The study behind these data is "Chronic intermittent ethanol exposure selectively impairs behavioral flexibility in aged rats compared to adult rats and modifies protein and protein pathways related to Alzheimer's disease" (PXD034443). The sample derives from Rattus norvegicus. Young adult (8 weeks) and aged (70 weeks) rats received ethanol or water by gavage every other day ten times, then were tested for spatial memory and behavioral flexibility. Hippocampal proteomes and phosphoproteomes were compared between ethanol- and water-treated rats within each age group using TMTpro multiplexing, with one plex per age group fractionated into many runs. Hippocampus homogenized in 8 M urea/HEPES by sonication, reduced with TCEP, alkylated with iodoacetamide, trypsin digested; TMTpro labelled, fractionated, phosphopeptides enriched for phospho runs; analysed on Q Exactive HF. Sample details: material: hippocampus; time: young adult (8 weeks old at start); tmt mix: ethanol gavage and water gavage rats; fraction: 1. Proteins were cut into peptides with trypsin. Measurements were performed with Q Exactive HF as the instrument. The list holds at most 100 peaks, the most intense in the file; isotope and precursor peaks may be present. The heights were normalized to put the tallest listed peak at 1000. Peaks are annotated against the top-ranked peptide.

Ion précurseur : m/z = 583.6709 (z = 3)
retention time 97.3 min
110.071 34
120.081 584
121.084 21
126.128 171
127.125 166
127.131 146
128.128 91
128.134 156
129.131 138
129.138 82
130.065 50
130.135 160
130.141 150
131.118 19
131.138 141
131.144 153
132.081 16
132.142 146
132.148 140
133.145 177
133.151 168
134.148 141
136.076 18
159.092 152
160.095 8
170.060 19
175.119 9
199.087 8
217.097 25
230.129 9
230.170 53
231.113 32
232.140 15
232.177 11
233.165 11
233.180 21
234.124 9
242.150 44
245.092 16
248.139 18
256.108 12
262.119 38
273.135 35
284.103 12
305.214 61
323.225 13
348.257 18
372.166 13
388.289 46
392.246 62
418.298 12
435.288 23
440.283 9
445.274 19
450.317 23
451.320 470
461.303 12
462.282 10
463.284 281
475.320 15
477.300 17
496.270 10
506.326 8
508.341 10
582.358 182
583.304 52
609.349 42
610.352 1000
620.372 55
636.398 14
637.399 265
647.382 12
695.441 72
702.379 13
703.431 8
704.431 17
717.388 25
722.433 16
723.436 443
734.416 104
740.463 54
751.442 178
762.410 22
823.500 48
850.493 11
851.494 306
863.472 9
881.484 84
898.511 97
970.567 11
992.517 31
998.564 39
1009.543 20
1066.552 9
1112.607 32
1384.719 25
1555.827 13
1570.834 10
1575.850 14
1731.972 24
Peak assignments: 451.320 -> y_1, 637.399 -> y_2, 751.442 -> y_3, 898.511 -> y_4, 392.246 -> b_1, 463.284 -> b_2, 610.352 -> b_3, 723.436 -> b_4, 851.494 -> b_5, 998.564 -> b_6, 1112.607 -> b_7, 620.372 -> y_2-NH3, 734.416 -> y_3-NH3, 881.484 -> y_4-NH3, 1009.543 -> y_5-NH3, 445.274 -> b_2-H2O, 435.288 -> a_2, 695.441 -> a_4, 823.500 -> a_5, 970.567 -> a_6, 234.124 -> FN-CO internal, 242.150 -> LQ internal, 262.119 -> FN internal, 120.081 -> Imm-F, 159.092 -> Imm-W, 305.214 -> cleaved tag, 126.128 -> tag reporter, 127.125 -> tag reporter, 127.131 -> tag reporter, 128.128 -> tag reporter, 128.134 -> tag reporter, 129.131 -> tag reporter, 129.138 -> tag reporter, 130.135 -> tag reporter, 130.141 -> tag reporter, 131.138 -> tag reporter, 131.144 -> tag reporter, 132.142 -> tag reporter, 132.148 -> tag reporter, 133.145 -> tag reporter, 133.151 -> tag reporter, 134.148 -> tag reporter, 121.084 -> Imm-F isotope, 160.095 -> Imm-W isotope
First choice: (tmtpro)-SAFLQFNWK(tmtpro), probability 0.99
Mass error: +0.1 ppm; Explained intensity: 84%; Backbone bonds with an ion: 8 of 8; Precursor neutral mass: 1747.991 Da; Order not fixed by the main ion series: none